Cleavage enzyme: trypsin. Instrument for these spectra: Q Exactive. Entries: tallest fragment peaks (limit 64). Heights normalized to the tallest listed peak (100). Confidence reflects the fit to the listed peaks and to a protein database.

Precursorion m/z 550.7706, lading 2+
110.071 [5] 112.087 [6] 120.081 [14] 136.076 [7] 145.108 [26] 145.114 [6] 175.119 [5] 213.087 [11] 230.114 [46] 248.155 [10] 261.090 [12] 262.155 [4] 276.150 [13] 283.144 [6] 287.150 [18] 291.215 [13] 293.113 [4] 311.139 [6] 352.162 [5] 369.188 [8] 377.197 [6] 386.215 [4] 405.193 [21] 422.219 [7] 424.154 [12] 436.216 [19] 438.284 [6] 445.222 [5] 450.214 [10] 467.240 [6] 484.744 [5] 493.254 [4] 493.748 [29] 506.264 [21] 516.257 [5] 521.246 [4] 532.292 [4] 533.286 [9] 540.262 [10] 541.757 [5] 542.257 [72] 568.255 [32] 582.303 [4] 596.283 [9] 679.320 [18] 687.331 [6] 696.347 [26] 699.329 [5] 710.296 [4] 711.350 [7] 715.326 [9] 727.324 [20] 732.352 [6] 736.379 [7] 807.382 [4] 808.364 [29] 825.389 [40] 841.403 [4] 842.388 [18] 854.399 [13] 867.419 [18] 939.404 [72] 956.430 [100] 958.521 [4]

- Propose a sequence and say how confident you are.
  (+144.10)-MEYFRPN 99%

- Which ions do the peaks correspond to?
  112.087 imm. R-NH3, 120.081 imm. F, 136.076 imm. Y, 145.108 cleaved tag, 213.087 y(2)-NH3, 230.114 y(2), 248.155 a(1), 276.150 b(1), 283.144 internal YF-CO, 293.113 internal EY, 311.139 internal YF, 369.188 y(3)-NH3, 377.197 a(2), 386.215 y(3), 405.193 b(2), 436.216 b(5)(2+), 467.240 internal YFR, 484.744 b(6)(2+), 516.257 y(4)-NH3, 533.286 y(4), 540.262 a(3), 542.257 prec-NH3(2+), 568.255 b(3), 596.283 internal EYFR, 679.320 y(5)-NH3, 687.331 a(4), 696.347 y(5), 715.326 b(4), 807.382 y(6)-H2O, 808.364 y(6)-NH3, 825.389 y(6), 854.399 b(5)-NH3